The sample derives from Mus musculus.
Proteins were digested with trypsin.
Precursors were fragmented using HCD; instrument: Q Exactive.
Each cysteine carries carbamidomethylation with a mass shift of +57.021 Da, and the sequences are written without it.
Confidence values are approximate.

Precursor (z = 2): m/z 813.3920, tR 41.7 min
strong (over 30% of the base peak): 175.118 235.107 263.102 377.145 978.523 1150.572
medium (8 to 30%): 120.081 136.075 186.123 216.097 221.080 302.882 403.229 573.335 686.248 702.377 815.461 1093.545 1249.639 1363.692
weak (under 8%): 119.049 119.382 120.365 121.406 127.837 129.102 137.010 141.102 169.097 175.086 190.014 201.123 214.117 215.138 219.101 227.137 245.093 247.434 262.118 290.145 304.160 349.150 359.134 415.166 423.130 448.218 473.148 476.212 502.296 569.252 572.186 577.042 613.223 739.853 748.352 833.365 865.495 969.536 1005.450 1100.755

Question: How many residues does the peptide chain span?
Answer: 14 residues long.

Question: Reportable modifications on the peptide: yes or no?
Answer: No.

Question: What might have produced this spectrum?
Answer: DFNVGDYIEAVLDR (confidence 0.99)

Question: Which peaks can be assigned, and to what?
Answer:
Imm-F	120.081
Imm-Y	136.075
y1	175.118
int(NV-CO)	186.123
int(NV)	214.117
a2	235.107
b2-H2O	245.093
int(FN)	262.118
b2	263.102
y2	290.145
a3	349.150
b3-H2O	359.134
b3	377.145
y3	403.229
a4	448.218
b4	476.212
y4	502.296
y5	573.335
y6	702.377
y7	815.461
y8	978.523
y9	1093.545
y10	1150.572
y11	1249.639
y12	1363.692

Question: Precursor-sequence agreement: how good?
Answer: Taking 813.3939 as the calculated m/z, the error equals -2.4 ppm.

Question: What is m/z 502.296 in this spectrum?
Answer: Ion y4 is the peak at m/z 502.296: the last 4 residues (VLDR), charge 1+.